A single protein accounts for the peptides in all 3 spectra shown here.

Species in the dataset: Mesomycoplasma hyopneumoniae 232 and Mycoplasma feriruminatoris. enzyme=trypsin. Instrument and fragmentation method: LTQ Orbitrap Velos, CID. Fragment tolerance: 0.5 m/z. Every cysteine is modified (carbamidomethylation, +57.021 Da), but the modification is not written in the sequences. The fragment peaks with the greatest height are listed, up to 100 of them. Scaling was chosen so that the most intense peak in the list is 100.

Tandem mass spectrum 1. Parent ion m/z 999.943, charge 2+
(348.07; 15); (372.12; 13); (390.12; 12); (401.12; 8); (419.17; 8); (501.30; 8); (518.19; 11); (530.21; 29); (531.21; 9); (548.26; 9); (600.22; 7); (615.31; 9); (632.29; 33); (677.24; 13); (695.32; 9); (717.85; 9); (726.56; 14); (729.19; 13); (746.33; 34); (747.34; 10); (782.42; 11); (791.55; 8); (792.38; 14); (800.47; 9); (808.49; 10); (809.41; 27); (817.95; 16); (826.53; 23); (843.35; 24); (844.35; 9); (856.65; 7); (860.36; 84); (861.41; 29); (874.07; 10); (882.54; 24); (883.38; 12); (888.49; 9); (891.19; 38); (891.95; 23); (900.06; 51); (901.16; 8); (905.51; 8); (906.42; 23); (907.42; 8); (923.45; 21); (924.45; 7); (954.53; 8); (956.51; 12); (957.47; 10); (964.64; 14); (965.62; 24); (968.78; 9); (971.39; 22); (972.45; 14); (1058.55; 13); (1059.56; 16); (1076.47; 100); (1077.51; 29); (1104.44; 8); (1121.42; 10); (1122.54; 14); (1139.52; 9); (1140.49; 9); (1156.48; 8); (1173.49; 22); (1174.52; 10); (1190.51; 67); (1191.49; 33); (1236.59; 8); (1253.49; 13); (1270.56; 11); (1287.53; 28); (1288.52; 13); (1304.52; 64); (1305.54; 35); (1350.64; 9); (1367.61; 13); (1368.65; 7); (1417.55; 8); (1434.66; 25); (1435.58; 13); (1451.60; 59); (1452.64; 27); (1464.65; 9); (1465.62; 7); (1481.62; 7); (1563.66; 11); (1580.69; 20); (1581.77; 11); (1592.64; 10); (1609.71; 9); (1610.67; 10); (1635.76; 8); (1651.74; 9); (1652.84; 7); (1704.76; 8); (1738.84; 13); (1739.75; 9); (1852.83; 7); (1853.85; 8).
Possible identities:
1. SIFAEFNNSENNNQENK (almost certain)
Explained peaks:
- y9, 1076.47
- y7, 860.36
- y10, 1190.51
- y11, 1304.52
- y12, 1451.60
- y15^2, 900.06
- y11 isotope, 1305.54
- y6, 746.33
- y5, 632.29
- y10 isotope, 1191.49
- y9 isotope, 1077.51
- b5-H2O, 530.21
- y7 isotope, 861.41
- y11-NH3, 1287.53
- b7, 809.41
- y12 isotope, 1452.64
- y7-NH3, 843.35
- b8-NH3, 906.42
- y14^2, 826.53
- y10-NH3, 1173.49
- y8-H2O, 971.39
- b8, 923.45
- y13, 1580.69
- b3, 348.07
- b7-NH3, 792.38
- y8-H2O isotope, 972.45
- b10-NH3, 1122.54
- y12^2, 726.56
- b15, 1738.84
- b12, 1367.61
- b11, 1253.49
- b6-H2O, 677.24
- y11-NH3 isotope, 1288.52
- y3, 390.12
- y16^2, 956.51
- y4, 518.19
- y13 isotope, 1581.77
- y13-NH3, 1563.66
- y10-NH3 isotope, 1174.52
- b14 isotope, 1610.67
- b14-NH3, 1592.64
- b10-H2O, 1121.42
- y6 isotope, 747.34
- b15 isotope, 1739.75
- b5-H2O isotope, 531.21
- b13-NH3, 1464.65
- b6, 695.32
- b12-NH3, 1350.64
- y14, 1651.74
- b14, 1609.71
- b5, 548.26
- y5-NH3, 615.31
- b10, 1139.52
- y7-NH3 isotope, 844.35
- b4-H2O, 401.12
- b11-NH3, 1236.59
- b8-NH3 isotope, 907.42
- b16 isotope, 1853.85
- b4, 419.17
- b7-H2O, 791.55
- b12 isotope, 1368.65
- b13-NH3 isotope, 1465.62
- b16, 1852.83
- b8 isotope, 924.45
- b13, 1481.62
- y14 isotope, 1652.84

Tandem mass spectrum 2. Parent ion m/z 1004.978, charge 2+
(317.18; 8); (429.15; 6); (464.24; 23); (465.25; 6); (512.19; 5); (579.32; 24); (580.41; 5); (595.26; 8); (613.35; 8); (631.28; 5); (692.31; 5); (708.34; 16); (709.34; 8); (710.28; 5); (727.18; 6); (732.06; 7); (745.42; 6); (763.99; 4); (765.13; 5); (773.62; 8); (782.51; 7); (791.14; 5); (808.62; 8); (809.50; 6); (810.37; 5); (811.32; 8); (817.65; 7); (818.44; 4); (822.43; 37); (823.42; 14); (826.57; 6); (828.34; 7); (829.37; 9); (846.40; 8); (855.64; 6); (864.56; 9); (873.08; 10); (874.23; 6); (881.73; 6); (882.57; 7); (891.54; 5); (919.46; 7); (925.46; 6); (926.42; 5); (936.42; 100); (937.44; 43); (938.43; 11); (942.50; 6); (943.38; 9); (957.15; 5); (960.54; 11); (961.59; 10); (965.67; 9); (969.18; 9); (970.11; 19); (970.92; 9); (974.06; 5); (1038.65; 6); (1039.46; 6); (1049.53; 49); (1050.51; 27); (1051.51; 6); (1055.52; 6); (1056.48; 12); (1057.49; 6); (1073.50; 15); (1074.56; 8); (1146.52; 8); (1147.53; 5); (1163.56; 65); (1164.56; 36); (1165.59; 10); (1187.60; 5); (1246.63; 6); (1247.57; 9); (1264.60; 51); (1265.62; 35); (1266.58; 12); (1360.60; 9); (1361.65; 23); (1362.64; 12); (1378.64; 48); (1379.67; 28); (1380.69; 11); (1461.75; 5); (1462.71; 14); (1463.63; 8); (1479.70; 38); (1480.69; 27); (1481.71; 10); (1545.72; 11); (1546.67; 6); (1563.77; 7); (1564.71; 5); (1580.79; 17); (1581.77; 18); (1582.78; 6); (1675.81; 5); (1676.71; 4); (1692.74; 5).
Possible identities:
1. LDEATTNTNLNNEDFGLK (almost certain)
Explained peaks:
- y8, 936.42
- y10, 1163.56
- y11, 1264.60
- y9, 1049.53
- y12, 1378.64
- y8 isotope, 937.44
- y13, 1479.70
- y7, 822.43
- y10 isotope, 1164.56
- y11 isotope, 1265.62
- y12 isotope, 1379.67
- y9 isotope, 1050.51
- y13 isotope, 1480.69
- y5, 579.32
- y4, 464.24
- y12-NH3, 1361.65
- y14 isotope, 1581.77
- y14, 1580.79
- y6, 708.34
- b10, 1073.50
- y7 isotope, 823.42
- y13-NH3, 1462.71
- y12-NH3 isotope, 1362.64
- b10-NH3, 1056.48
- b14, 1545.72
- b9, 960.54
- y11-NH3, 1247.57
- b8-NH3, 829.37
- y12-H2O, 1360.60
- b9-NH3, 943.38
- y6 isotope, 709.34
- y13-NH3 isotope, 1463.63
- y10-NH3, 1146.52
- b6-H2O, 613.35
- b10 isotope, 1074.56
- b8, 846.40
- y3, 317.18
- y14-NH3, 1563.77
- y8-NH3, 919.46
- b8-H2O, 828.34
- b14 isotope, 1546.67
- b4, 429.15
- b10-NH3 isotope, 1057.49
- b9-H2O, 942.50
- b10-H2O, 1055.52
- y4 isotope, 465.25
- y15^2, 826.57
- b7, 745.42
- y11-H2O, 1246.63
- b15, 1692.74
- b5-H2O, 512.19
- b15-NH3, 1675.81
- y10-NH3 isotope, 1147.53
- b6, 631.28
- y13-H2O, 1461.75
- b11, 1187.60
- y5 isotope, 580.41
- y14-NH3 isotope, 1564.71
- b15-NH3 isotope, 1676.71

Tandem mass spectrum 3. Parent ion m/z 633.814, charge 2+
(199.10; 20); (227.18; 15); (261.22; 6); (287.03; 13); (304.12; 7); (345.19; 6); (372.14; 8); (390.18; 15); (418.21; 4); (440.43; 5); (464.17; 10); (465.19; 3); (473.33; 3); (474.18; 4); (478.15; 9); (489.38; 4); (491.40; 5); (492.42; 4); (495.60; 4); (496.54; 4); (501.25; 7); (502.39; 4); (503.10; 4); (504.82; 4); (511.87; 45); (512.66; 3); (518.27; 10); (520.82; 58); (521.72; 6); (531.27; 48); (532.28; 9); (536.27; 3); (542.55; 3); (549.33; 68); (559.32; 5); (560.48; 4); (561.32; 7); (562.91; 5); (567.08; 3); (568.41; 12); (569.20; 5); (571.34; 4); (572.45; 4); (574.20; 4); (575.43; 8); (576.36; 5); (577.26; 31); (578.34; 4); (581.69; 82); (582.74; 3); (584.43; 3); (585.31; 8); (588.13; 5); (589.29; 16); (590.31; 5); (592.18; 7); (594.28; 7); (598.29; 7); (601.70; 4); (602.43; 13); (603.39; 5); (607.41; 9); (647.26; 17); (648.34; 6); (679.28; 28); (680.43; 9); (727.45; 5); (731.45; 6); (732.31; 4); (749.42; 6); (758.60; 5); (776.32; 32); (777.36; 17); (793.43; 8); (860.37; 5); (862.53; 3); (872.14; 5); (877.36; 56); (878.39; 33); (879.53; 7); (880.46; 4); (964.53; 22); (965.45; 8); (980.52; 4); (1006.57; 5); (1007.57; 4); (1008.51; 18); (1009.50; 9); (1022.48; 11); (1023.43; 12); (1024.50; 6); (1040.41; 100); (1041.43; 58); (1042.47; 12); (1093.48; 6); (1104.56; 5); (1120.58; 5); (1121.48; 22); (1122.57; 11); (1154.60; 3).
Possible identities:
1. LLYTEEQENK (almost certain)
Explained peaks:
- y8, 1040.41
- y8^2, 520.82
- y8 isotope, 1041.43
- y7, 877.36
- y8-H2O^2, 511.87
- y7 isotope, 878.39
- y6, 776.32
- y9^2, 577.26
- a2, 199.10
- y6 isotope, 777.36
- y5, 647.26
- y3 or b3, 390.18
- b2, 227.18
- y8-NH3, 1023.43
- y9-H2O^2, 568.41
- y8-H2O, 1022.48
- y4, 518.27
- y4-NH3, 501.25
- y5 isotope, 648.34
- y2, 261.22
- b6, 749.42
- y8-NH3 isotope, 1024.50
- b4, 491.40
- b8, 1006.57
- b9, 1120.58
- b4-H2O, 473.33

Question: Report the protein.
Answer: LppA family lipoprotein (mhp682, Q5ZZM5, Mesomycoplasma hyopneumoniae).

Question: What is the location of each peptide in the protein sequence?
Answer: LLYTEEQENK (245-254), SIFAEFNNSENNNQENK (309-325), LDEATTNTNLNNEDFGLK (385-402).

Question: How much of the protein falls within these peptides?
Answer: 45 of 521 residues, which is 9%.